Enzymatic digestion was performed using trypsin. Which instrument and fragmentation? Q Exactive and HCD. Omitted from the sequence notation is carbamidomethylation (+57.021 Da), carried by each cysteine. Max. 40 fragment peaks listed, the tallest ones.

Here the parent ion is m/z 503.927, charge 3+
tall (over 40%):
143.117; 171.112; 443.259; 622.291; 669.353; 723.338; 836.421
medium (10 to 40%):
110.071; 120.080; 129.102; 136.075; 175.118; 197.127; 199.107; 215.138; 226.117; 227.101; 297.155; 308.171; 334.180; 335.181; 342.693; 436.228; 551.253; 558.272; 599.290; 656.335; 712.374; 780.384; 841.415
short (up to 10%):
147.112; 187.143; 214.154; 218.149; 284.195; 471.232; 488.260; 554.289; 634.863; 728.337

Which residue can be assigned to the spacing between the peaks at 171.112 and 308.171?
The gap equals 137.059 and corresponds to histidine (H), which has a residue mass of 137.059.

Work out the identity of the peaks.
y(1)+ +K 147.112
y(2)+ +A 218.149
y(4)+ +PQ 443.259
y(6)+ +PE 669.353
y(6)++ 335.181
b(2)+ +GL 171.112
b(3)+ +H 308.171
b(4)+ +Y 471.232
b(5)+ +Q 599.290
b(6)+ +L 712.374
b(7)+ +E 841.415
y(1)-H2O+ 129.102
y(5)-H2O+ 554.289
y(7)-H2O+ 780.384
a(2)+ 143.117
int. EP-CO 199.107
int. PQ 226.117
int. EP 227.101
int. PQA 297.155
immonium H 110.071
immonium Y 136.075

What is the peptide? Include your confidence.
GLHYQLEPEPQAK
Match confidence: firm, 99%
Probable second peptide in the scan: AVITADGGFR [z=2] - y(1)+ 175.118, b(3)+ 284.195, y(4)+ 436.228, y(5)+ 551.253, y(6)+ 622.291, y(7)+ 723.338, y(8)+ 836.421